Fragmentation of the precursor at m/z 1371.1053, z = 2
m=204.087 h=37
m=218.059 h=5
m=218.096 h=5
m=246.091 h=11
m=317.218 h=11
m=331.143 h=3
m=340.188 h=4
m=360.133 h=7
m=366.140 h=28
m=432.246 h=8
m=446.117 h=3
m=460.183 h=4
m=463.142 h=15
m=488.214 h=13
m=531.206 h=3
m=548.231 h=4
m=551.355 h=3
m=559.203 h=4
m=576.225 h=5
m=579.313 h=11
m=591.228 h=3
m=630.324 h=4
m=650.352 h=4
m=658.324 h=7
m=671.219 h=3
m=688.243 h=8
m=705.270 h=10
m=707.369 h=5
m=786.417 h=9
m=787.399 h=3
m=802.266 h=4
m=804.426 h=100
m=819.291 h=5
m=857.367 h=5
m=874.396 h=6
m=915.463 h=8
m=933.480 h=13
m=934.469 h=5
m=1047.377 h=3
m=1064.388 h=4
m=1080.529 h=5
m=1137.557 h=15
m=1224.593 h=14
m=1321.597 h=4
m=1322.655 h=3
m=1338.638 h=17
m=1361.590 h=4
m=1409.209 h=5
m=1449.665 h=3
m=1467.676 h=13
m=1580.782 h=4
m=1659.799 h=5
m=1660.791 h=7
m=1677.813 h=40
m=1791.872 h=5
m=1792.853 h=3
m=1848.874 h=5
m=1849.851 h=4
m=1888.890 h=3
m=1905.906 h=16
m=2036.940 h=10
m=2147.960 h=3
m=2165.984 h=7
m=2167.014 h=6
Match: NMNCIEMGGNPLENSGFEPGAFDGLK - high
Modified residues: none
Formula: C116H177N31O40S3
Error: +1.1 ppm
Explained intensity: 77%
Source protein: Biglycan (BGN, P21810)
Taxon: Homo sapiens
Stretches of unproven order: N1-M2, P11-L12, G24-K26
Explained peaks:
m=204.087 h=37 ?
m=218.059 h=5 int NC
m=218.096 h=5 a2
m=246.091 h=11 b2
m=317.218 h=11 y3
m=331.143 h=3 int NCI
m=340.188 h=4 int PLE
m=360.133 h=7 b3
m=366.140 h=28 ?
m=432.246 h=8 y4
m=446.117 h=3 b4-NH3
m=460.183 h=4 int NCIE
m=463.142 h=15 b4
m=488.214 h=13 int PGAFD
m=531.206 h=3 ?
m=548.231 h=4 a5
m=551.355 h=3 ?
m=559.203 h=4 b5-NH3
m=576.225 h=5 b5
m=579.313 h=11 y5
m=591.228 h=3 ?
m=630.324 h=4 ?
m=650.352 h=4 y6
m=658.324 h=7 ?
m=671.219 h=3 ?
m=688.243 h=8 b6-NH3
m=705.270 h=10 b6
m=707.369 h=5 y7
m=786.417 h=9 y8-H2O
m=787.399 h=3 y8-NH3
m=802.266 h=4 ?
m=804.426 h=100 y8
m=819.291 h=5 b7-NH3
m=857.367 h=5 ?
m=874.396 h=6 ?
m=915.463 h=8 y9-H2O
m=933.480 h=13 y9
m=934.469 h=5 ?
m=1047.377 h=3 b10-NH3
m=1064.388 h=4 b10
m=1080.529 h=5 y10
m=1137.557 h=15 y11
m=1224.593 h=14 y12
m=1321.597 h=4 y13-NH3
m=1322.655 h=3 ?
m=1338.638 h=17 y13
m=1361.590 h=4 ?
m=1409.209 h=5 ?
m=1449.665 h=3 y14-H2O
m=1467.676 h=13 y14
m=1580.782 h=4 ?
m=1659.799 h=5 y16-H2O
m=1660.791 h=7 y16-NH3
m=1677.813 h=40 y16
m=1791.872 h=5 y17
m=1792.853 h=3 ?
m=1848.874 h=5 y18
m=1849.851 h=4 ?
m=1888.890 h=3 y19-NH3
m=1905.906 h=16 y19
m=2036.940 h=10 y20
m=2147.960 h=3 y21-H2O
m=2165.984 h=7 y21
m=2167.014 h=6 ?

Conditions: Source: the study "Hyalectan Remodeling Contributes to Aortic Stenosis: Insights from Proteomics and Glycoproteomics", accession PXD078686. This sample is of Homo sapiens origin. Recorded for this sample: material: aortic valve leaflet; extract: 4 M guanidine hydrochloride extract (core matrisome), deglycosylated. Digestion enzyme: trypsin. Instrument used: Q Exactive HF. Fragmentation used: HCD.